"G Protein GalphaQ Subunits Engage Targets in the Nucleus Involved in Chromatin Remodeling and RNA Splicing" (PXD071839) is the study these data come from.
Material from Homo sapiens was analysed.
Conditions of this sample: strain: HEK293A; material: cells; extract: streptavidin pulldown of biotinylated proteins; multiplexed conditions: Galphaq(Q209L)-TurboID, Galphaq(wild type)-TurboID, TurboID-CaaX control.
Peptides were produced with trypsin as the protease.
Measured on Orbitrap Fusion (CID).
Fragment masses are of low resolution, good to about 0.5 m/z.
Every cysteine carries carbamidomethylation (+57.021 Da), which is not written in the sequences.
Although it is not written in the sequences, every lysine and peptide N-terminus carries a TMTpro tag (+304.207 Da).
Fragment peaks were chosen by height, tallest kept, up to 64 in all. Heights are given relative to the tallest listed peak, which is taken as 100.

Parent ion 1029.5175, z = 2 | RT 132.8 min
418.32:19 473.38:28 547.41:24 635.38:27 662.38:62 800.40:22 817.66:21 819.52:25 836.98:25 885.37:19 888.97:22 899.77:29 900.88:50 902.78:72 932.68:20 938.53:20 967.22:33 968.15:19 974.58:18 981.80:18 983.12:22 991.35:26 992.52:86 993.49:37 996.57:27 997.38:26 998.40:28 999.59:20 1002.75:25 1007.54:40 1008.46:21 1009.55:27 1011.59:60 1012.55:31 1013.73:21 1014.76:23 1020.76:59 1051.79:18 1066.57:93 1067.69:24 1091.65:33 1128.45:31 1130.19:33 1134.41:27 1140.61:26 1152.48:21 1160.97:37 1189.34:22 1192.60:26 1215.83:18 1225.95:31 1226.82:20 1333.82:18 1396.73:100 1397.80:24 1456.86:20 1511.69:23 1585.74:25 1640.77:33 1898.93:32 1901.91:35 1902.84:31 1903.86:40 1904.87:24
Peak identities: 418.32 b1, 473.38 y5, 547.41 b2, 662.38 b3, 974.58 b6-H2O, 992.52 b6, 993.49 b6 M+1, 1020.76 precursor-H2O(2+), 1066.57 y10, 1067.69 y10 M+1, 1091.65 b7, 1396.73 y13, 1397.80 y13 M+1, 1456.86 b10, 1511.69 y14, 1585.74 b11, 1640.77 y15
Candidates:
1. LEDTNDVSFMEGGALR - 90%
Molecular formula: C81[13C]7H141N21[15N]2O31S
Monoisotopic mass: 2057.0060 Da
Intensity explained: 35%
Bonds covered: 7 of 15
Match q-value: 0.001
Protein match: Metal transporter CNNM2 (CNNM2, Q9H8M5)
Location: 79-94